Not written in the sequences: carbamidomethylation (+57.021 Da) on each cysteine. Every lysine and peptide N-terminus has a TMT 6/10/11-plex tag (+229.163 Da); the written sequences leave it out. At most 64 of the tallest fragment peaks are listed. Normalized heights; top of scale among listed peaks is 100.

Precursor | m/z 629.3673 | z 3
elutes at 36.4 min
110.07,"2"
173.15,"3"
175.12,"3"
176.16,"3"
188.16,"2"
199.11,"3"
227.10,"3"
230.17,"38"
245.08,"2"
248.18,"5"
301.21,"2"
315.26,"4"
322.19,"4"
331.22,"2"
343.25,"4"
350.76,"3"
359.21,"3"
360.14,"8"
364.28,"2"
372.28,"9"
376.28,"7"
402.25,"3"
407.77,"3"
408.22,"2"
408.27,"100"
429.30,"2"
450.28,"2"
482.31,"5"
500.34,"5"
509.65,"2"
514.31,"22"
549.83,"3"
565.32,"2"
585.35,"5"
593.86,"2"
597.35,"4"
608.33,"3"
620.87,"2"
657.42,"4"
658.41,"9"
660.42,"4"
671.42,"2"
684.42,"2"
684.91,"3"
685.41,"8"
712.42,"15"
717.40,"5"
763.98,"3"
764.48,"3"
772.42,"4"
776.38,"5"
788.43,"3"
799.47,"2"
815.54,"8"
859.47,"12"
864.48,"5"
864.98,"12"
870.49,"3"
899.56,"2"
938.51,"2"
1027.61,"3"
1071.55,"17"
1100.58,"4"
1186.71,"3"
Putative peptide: IKDPDAAKPED (confidence 99%)
Mods: only the fixed ones
Theoretical neutral mass: 1885.0765 Da
Intensity explained: 65%
Bond coverage: 7 of 10
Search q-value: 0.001
Protein's organism: Mus musculus
Measured neutral mass: 1885.080 Da
Annotated peaks: [(199.11, "int PE-CO"), (227.10, "int PE"), (230.17, "whole tag"), (245.08, "y2-H2O"), (315.26, "a1"), (343.25, "b1"), (350.76, "b2++"), (360.14, "y3"), (408.27, "b3++"), (429.30, "int AK"), (500.34, "int AAK"), (514.31, "b5++"), (549.83, "b6++"), (585.35, "b7++"), (712.42, "int PDAAK"), (717.40, "y4"), (763.98, "b8++"), (764.48, "b8++ iso1"), (772.42, "y10++"), (788.43, "y5"), (815.54, "b3"), (859.47, "y6"), (1027.61, "b5"), (1071.55, "y8")]

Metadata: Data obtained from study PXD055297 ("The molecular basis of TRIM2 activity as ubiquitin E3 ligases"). Species in the dataset: Homo sapiens and Mus musculus. The sample: method: TMT isobaric labelling, high pH reversed-phase fractionation, nanoLC-MS/MS DDA; fraction: fraction 11. enzyme=trypsin. MS/MS fragmentation: HCD.